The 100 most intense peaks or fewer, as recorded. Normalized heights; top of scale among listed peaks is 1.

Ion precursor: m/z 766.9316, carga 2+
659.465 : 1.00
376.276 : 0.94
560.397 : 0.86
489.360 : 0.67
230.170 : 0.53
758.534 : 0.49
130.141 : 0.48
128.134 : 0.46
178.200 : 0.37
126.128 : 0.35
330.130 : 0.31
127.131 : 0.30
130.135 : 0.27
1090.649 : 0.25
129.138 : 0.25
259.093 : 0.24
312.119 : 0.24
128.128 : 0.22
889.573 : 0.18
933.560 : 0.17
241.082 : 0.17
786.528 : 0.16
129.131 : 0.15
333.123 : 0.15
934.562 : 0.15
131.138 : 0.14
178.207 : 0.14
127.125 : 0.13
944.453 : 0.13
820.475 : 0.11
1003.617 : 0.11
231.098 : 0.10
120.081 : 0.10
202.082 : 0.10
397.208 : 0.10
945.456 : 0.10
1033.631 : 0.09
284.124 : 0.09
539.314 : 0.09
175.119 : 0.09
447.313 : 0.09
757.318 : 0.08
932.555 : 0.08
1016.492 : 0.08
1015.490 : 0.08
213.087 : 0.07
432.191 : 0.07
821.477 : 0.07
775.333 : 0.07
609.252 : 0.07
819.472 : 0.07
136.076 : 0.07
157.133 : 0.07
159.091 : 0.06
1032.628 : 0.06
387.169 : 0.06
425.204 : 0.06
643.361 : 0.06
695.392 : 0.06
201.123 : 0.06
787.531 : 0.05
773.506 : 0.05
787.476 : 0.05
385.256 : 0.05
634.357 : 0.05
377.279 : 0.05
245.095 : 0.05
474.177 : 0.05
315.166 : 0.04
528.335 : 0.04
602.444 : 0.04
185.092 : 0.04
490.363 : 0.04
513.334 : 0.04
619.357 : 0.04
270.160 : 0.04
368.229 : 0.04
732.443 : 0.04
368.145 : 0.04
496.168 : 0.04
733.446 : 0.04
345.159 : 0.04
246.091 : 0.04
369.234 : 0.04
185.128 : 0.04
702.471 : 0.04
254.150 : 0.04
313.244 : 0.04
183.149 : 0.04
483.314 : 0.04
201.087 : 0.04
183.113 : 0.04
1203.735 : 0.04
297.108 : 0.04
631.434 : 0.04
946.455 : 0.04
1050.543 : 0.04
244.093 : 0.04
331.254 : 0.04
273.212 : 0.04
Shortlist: {"EEAISNMVVALK[+229.1629]": "99%"}
Formula: C64[13C]4H118N15[15N]O21S
Calculated mass: 1531.8483 Da
Error: +0.2 ppm
Cleavages seen: 10 of 11
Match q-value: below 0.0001
Observed mass: 1531.849 Da
Stretches of unproven order: none
Assigned peaks: 376.276 -> y1 | 489.360 -> y2 | 560.397 -> y3 | 659.465 -> y4 | 758.534 -> y5 | 889.573 -> y6 | 1003.617 -> y7 | 1090.649 -> y8 | 1203.735 -> y9 | 259.093 -> b2 | 330.130 -> b3 | 775.333 -> b7 | 241.082 -> b2-H2O | 312.119 -> b3-H2O | 425.204 -> b4-H2O | 757.318 -> b7-H2O | 231.098 -> a2 | 157.133 -> AI-CO internal | 183.113 -> IS-H2O internal | 185.128 -> AI internal | 201.087 -> EA internal | 201.123 -> IS internal | 202.082 -> SN internal | 246.091 -> NM internal | 315.166 -> ISN internal | 333.123 -> SNM internal | 345.159 -> NMV internal | 432.191 -> SNMV internal | 230.170 -> intact tag | 126.128 -> tag reporter | 127.125 -> tag reporter | 127.131 -> tag reporter | 128.128 -> tag reporter | 128.134 -> tag reporter | 129.131 -> tag reporter | 129.138 -> tag reporter | 130.135 -> tag reporter | 130.141 -> tag reporter | 131.138 -> tag reporter | 377.279 -> y1 isotope | 490.363 -> y2 isotope

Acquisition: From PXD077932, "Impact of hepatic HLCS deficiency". The sample analysed here came from Mus musculus. The sample: run type: fraction series; material: liver; genotype: Hlcs floxed; time: 24 h fasted; tmt mix: eGFP-injected control and iCre-injected Hlcs liver knockout; fraction: 13. Proteolysis was carried out with trypsin. Instrument = Orbitrap Fusion Lumos; fragmentation = HCD.